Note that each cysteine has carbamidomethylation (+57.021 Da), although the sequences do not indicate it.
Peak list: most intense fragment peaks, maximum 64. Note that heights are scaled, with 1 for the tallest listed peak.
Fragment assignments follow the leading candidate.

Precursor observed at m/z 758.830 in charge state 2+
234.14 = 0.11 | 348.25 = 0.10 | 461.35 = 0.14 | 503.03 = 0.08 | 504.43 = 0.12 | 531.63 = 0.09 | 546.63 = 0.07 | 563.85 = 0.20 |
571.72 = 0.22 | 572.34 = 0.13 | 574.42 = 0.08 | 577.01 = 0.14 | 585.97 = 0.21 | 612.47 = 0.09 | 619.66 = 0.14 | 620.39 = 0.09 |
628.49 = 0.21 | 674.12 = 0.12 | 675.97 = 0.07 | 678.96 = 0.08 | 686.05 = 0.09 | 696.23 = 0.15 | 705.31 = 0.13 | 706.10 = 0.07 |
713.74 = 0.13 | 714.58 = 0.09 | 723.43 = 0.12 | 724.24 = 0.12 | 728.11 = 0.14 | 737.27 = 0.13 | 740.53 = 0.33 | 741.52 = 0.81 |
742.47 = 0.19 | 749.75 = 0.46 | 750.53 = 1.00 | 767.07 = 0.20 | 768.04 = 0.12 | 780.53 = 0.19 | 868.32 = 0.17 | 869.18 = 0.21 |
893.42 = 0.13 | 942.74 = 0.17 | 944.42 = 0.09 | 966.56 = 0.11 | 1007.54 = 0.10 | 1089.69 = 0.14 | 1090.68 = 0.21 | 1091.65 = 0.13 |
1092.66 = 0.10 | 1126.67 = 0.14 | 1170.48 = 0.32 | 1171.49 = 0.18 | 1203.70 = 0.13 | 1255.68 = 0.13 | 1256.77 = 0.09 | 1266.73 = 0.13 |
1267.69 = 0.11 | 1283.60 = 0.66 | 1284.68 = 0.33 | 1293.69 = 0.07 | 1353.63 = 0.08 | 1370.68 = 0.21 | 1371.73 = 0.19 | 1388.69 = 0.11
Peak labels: y2 or a2 at 234.14; b8(2+) at 504.43; y9(2+) at 563.85; b9(2+) at 585.97; y10(2+) at 628.49; y11(2+) at 678.96; b11(2+) at 686.05; b6 at 737.27; precursor-H2O(2+) at 749.75; y6 at 780.53; b7 at 893.42; y8 at 966.56; b8 at 1007.54; y9 at 1126.67; b9 at 1170.48; b9 isotope at 1171.49; y10 at 1255.68; y10 isotope at 1256.77; b10 at 1283.60; b10 isotope at 1284.68; b11-NH3 at 1353.63; b11 at 1370.68; b11 isotope at 1371.73
Candidates, best first:
1. CTECGERNYISK (secure)
Mods: only the fixed ones
Elemental formula: C60H97N19O23S2
Matched intensity: 39%
Bonds covered: 10 of 11
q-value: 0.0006
Source protein: Large ribosomal subunit protein bL33A (rpmGA, P56849)
Protein positions: 9-20
Neutral mass: 1515.645 Da

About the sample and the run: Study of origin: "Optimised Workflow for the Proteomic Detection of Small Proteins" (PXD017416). Material from Bacillus subtilis subsp. subtilis str. 168 was analysed. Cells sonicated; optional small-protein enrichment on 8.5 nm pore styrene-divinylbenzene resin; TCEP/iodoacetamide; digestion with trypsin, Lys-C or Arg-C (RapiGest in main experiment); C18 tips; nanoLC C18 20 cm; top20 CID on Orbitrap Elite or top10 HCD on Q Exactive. Experimental condition: strain: 168 trp+; material: cells (intracellular proteins); extract: Lys-C digest; method: LTQ Orbitrap Elite, CID. The digest was prepared with trypsin. Fragmentation = CID. Low-resolution MS/MS; allow 0.5 m/z on fragment masses.